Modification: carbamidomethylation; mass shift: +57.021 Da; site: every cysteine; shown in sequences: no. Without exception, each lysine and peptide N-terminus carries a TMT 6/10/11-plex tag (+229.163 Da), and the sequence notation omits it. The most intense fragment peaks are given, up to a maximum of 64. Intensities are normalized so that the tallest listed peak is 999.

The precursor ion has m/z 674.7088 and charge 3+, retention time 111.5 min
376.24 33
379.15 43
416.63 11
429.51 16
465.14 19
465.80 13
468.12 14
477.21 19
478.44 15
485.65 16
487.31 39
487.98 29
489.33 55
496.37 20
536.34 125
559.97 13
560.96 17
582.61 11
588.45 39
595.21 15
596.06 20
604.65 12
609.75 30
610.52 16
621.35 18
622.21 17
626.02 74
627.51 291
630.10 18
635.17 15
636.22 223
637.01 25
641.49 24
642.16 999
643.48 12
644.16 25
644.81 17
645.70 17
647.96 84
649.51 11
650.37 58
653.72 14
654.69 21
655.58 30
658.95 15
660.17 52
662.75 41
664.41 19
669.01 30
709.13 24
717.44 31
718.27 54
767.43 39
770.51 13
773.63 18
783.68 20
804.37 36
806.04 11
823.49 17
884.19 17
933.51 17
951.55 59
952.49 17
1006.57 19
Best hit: KTS(ph)TDFSEVIK (prob. 0.70) or KT(ph)STDFSEVIK (prob. 0.20) or KTST(ph)DFSEVIK (prob. 0.05)
From protein: Ankyrin-2 (Ank2, Q8C8R3)
Ion assignments, taking the likeliest candidate:
y1+	376.24
b3-H3PO4++	379.15
b5-H3PO4++	487.31
y2+	489.33
b5++	536.34
y3+	588.45
b6++	609.75
p-H3PO4+++	642.16
y4+	717.44
b9++	767.43
y6+	951.55
y6+ iso1	952.49

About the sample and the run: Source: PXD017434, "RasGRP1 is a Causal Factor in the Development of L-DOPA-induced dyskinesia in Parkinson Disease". The biological source of the sample is Mus musculus. The proteins were cleaved with trypsin. Note that the data were acquired on Orbitrap Fusion with CID fragmentation. MS2 resolution: low (0.5 m/z tolerance).